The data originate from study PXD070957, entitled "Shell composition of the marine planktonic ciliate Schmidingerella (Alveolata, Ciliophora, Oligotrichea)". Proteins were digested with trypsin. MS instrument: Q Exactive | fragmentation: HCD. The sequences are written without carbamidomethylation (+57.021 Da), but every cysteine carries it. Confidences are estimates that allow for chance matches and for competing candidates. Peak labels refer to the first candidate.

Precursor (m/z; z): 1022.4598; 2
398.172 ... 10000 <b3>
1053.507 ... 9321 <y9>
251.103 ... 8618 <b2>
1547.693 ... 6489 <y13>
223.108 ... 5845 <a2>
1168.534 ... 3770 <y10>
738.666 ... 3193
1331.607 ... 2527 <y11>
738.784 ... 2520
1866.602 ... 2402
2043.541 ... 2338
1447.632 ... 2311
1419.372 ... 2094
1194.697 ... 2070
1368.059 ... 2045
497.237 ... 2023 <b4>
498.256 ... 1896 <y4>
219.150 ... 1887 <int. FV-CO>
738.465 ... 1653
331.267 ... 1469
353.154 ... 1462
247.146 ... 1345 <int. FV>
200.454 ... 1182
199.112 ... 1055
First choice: SYFVTDYDPTIEDSYTK
Assignment confidence: good, 90%
Modified residues: none
Formula: C93H130N18O34
Calculated mass: 2042.8997 Da
Matched intensity: 68%
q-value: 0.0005
Neutral mass: 2042.905 Da